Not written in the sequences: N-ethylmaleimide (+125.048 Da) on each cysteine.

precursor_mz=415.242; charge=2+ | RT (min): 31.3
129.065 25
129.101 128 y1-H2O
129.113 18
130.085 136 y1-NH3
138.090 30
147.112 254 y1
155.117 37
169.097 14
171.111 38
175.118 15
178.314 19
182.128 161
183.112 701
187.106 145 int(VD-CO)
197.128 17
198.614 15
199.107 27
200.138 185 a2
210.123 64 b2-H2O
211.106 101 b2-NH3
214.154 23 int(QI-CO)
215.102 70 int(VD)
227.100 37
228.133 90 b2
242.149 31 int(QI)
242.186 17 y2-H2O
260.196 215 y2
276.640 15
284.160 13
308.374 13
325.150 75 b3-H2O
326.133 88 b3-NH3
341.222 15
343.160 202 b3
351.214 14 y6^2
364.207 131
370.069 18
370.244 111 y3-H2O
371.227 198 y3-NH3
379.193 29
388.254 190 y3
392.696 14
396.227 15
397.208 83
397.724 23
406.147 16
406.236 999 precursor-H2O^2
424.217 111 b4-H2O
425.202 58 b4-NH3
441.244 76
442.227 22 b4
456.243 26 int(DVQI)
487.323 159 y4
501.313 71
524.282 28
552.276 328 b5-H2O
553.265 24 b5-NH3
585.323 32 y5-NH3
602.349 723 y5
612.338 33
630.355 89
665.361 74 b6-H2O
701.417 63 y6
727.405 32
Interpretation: QVDVQIK
P(correct): 0.99
Other contenders: nothing close
Chemical formula: C36H64N10O12
Protein: Nuclear movement protein nudC (FGENESH: predicted gene_2.716, A0A0K3CER4)

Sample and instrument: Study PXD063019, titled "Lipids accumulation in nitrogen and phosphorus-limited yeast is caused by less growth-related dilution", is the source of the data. Species in the dataset: Yarrowia lipolytica and Rhodotorula toruloides. Sample details: strain: IFO0880; material: cells; method: label-free data-dependent acquisition, Orbitrap Fusion Lumos. The sample was digested using trypsin. The technique used to fragment the peptides was HCD.